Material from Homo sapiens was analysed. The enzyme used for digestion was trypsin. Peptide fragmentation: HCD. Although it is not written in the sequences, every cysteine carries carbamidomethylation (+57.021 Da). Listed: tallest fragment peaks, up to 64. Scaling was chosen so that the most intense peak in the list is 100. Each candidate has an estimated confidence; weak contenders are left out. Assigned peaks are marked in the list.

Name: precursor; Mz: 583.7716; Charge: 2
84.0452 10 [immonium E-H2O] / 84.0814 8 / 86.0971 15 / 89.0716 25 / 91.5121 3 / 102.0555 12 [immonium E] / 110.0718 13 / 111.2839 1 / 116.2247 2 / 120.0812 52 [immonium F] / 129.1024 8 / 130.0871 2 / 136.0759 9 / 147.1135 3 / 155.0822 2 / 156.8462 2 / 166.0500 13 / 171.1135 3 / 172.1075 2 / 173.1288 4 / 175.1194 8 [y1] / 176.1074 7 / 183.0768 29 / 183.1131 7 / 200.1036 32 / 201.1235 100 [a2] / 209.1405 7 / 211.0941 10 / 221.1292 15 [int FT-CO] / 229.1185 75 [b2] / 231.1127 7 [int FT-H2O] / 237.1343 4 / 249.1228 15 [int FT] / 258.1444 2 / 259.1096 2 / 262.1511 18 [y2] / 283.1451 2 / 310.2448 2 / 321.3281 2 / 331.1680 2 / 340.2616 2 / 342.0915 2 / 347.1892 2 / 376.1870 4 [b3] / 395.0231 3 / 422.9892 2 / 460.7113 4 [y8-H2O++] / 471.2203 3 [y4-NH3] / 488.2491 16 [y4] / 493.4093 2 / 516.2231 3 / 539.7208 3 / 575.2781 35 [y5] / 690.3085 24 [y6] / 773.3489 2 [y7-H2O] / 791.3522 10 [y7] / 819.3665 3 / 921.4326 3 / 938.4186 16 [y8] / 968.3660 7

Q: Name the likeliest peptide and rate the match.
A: VEFTDSPESR, firm

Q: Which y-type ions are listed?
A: y1, y2, y4, y5, y6, y7 and y8.

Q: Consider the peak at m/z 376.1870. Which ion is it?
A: m/z 376.1870 is labelled b3, which refers to the first 3 residues (VEF), charge 1+.